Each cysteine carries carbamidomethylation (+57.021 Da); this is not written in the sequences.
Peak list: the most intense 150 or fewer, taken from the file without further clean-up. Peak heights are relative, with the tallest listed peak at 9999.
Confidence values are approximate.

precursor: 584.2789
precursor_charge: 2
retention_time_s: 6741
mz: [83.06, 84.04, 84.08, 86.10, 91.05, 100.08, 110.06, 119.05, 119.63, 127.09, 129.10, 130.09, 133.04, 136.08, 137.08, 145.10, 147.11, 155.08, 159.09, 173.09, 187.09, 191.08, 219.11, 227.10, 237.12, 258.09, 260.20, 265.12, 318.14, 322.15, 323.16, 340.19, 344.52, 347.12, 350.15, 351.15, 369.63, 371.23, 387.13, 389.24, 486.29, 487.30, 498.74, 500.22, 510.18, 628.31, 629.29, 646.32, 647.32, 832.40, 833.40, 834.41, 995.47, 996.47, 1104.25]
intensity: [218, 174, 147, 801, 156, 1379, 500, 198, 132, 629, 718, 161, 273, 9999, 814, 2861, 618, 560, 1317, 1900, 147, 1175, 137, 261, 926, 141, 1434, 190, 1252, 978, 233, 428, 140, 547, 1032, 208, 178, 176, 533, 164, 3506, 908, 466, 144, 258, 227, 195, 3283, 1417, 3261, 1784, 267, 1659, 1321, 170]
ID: ATYWCPELK (confidence 99%)
Modifications: only the fixed ones | Calculated mass: 1166.5430 Da | Precursor mass error: +0.2 ppm | Share of listed intensity explained: 89% | Cleavages seen: 7 of 8 | Order not shown by the fragments: A1-T2
Marked peaks: 147.11 (y1 +K); 260.20 (y2 +L); 389.24 (y3 +E); 486.29 (y4 +P); 646.32 (y5 +C); 832.40 (y6 +W); 995.47 (y7 +Y); 173.09 (b2 +AT); 129.10 (y1-H2O); 130.09 (y1-NH3); 371.23 (y3-H2O); 628.31 (y5-H2O); 629.29 (y5-NH3); 155.08 (b2-H2O); 318.14 (b3-H2O); 145.10 (a2); 227.10 (PE internal); 237.12 (TY-CO internal); 258.09 (CP internal); 265.12 (TY internal); 322.15 (YW-CO internal); 340.19 (PEL internal); 347.12 (WC internal); 350.15 (YW internal); 387.13 (CPE internal); 500.22 (CPEL internal); 510.18 (YWC internal); 84.04 (immonium E-H2O); 84.08 (immonium K-NH3); 86.10 (immonium L/I); 133.04 (immonium C(cam)); 136.08 (immonium Y); 159.09 (immonium W); 137.08 (immonium Y iso1); 323.16 (YW-CO internal iso1); 351.15 (YW internal iso1); 487.30 (y4 iso1); 647.32 (y5 iso1); 833.40 (y6 iso1); 834.41 (y6 iso2); 996.47 (y7 iso1)

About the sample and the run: Enzymatic digestion was performed using trypsin. MS instrument: Q Exactive.